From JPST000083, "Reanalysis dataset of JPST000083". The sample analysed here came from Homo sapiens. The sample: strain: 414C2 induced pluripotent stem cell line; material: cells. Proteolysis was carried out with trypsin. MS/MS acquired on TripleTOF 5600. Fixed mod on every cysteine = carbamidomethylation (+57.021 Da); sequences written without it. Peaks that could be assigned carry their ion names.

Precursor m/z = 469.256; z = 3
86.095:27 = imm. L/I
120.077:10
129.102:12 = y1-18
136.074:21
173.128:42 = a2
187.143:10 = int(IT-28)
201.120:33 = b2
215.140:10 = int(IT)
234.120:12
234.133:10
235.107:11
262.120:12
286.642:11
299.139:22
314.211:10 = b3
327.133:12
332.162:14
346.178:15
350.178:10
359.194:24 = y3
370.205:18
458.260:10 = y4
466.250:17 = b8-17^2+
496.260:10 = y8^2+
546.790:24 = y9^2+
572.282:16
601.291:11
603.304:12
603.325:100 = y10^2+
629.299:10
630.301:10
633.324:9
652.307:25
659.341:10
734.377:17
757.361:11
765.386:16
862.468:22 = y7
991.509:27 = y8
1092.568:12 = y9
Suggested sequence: TVITEEFKVPDK
ID confidence: 0.99
Molecular formula: C64H104N14O21 | Intensity explained: 55% | Cleavages seen: 6 of 11 | Protein match: Far upstream element-binding protein 3 (FUBP3, Q96I24) | Residues: 76-87 | Order taken from the database: T1-V2, E6-K8, P10-K12